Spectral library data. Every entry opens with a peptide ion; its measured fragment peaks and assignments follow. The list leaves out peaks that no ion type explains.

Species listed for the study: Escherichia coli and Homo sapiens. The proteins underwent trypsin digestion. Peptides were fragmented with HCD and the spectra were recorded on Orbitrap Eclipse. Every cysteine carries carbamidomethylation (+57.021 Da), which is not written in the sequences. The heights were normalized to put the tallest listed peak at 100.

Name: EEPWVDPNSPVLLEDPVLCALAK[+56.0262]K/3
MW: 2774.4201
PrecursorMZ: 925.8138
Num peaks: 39
129.10 23 y1-H2O
147.11 20 y1
231.10 12 a2
259.09 18 b2
299.13 20 internal PNS
310.21 24 internal PVL
312.15 13 internal VDP
331.23 35 y2
345.16 13 internal LCA
358.16 13 internal LED
383.21 17 internal PWV
402.27 43 y3
414.16 11 internal DPNS
471.25 10 internal LLED
495.26 19 internal PNSPV
498.23 75 internal PWVD
515.36 19 y4
524.21 12 b4-H2O
528.32 25 y9++
528.82 31 y9++ isotope
542.23 12 b4
586.39 27 y5
608.34 14 internal PNSPVL
641.30 22 b5
667.37 14 internal PVLLED
746.42 46 y6
859.51 41 y7
1054.45 10 b9
1055.63 78 y9
1056.63 100 y9 isotope
1170.65 31 y10
1250.57 19 b11
1251.57 25 b11 isotope
1299.70 26 y11
1300.70 41 y11 isotope
1363.66 11 b12
1364.66 15 b12 isotope
1412.78 13 y12
1413.78 21 y12 isotope
Probability: 0.90

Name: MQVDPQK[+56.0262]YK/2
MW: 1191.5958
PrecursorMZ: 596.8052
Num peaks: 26
101.07 3 Imm-Q
104.05 40 Imm-M
129.10 23 y1-H2O
130.09 4 y1-NH3
136.08 5 Imm-Y
147.11 10 y1
226.12 5 internal PQ
232.11 3 a2
243.08 18 b2-NH3
260.11 64 b2
310.18 6 y2
359.17 7 b3
360.21 9 y5++
410.24 16 internal PQK[+56.0262]
474.20 4 b4
494.30 14 y3
522.28 11 y8-H2O++
525.27 5 internal DPQK[+56.0262]
573.30 5 internal PQK[+56.0262]Y
605.33 4 y4-NH3
622.36 4 y4
719.41 100 y5
834.43 28 y6
933.50 43 y7
1044.53 9 y8-NH3
1061.56 4 y8
Probability: 0.90

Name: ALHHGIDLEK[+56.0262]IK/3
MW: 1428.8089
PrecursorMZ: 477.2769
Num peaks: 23
110.07 11 Imm-H
129.10 100 y1-H2O
130.09 9 y1-NH3
147.11 17 y1
157.13 20 a2
260.20 5 y2
322.19 4 b3
342.20 11 internal IDL
372.69 11 b7++
423.20 4 internal HGID
427.26 5 internal LEK[+56.0262]
444.32 12 y3
516.27 9 b5
542.28 4 internal DLEK[+56.0262]
554.82 7 y9++
555.35 4 y4-H2O
573.36 15 y4
576.81 4 b10-H2O++
623.35 5 y10++
686.45 8 y5
744.38 8 b7
801.47 12 y6
971.58 6 y8
Probability: 0.90

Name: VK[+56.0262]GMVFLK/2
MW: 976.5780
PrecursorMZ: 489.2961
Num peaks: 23
84.08 54 Imm-K-NH3
86.10 100 Imm-L/I
104.05 44 Imm-M
120.08 50 Imm-F
129.10 89 y1-H2O
130.09 23 y1-NH3
147.11 42 y1
219.15 6 internal VF-CO
242.15 5 internal K[+56.0262]G
247.14 12 internal VF
260.20 21 y2
267.17 5 b2-NH3
284.20 15 b2
288.14 15 internal GMV
341.22 6 b3
373.19 7 internal K[+56.0262]GM
407.27 17 y3
435.21 11 internal GMVF
439.76 20 y7++
444.26 4 a4
472.26 10 b4
694.40 62 y6
878.51 28 y7
Probability: 0.90